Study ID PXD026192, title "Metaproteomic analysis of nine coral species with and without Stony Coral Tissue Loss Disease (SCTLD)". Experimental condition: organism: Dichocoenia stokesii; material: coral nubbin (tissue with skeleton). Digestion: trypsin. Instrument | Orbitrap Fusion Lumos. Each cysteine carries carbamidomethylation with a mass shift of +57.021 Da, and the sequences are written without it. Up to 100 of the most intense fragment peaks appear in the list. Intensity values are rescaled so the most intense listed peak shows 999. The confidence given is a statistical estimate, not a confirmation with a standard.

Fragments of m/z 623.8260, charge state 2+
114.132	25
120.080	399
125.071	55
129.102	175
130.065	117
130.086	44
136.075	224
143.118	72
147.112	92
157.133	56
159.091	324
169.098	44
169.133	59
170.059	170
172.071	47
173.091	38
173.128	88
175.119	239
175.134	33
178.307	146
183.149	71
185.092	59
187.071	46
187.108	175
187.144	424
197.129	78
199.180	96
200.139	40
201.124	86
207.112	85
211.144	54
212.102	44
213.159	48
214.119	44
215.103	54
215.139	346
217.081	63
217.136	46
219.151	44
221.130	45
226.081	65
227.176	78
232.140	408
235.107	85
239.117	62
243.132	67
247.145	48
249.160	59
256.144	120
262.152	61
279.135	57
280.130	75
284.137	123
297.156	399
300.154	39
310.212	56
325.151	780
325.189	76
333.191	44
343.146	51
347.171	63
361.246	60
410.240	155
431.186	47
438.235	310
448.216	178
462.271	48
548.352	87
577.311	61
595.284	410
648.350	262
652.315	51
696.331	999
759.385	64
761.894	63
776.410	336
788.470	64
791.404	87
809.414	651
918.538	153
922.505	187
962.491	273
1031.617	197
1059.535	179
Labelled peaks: 696.331 = y6+, 325.151 = b3+, 809.414 = y7+, 187.144 = internal LT-CO, 595.284 = y5+, 232.140 = y2+, 120.080 = immonium F, 297.156 = a3+, 215.139 = internal LT, 438.235 = b4+, 175.119 = y1+, 922.505 = y8+, 448.216 = y4+, 410.240 = a4+, 199.180 = internal LL-CO, 791.404 = y7-H2O+, 227.176 = internal LL, 197.129 = internal LT-H2O, 226.081 = b2+, 217.081 = internal TD, 347.171 = y3+, 213.159 = internal VL, 431.186 = y4-NH3+, 214.119 = internal NV
Putative peptide: [-17.0265]-QNVLLTFTDGR
Match confidence: very high, 99%
Modified residues: cyclisation to pyroglutamate on the N-terminus
Monoisotopic mass: 1245.6354 Da
Precursor mass error: +1.7 ppm
Matched intensity: 54%
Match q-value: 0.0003
Neutral mass: 1245.637 Da
Residues whose order the peaks leave open: Q1-N2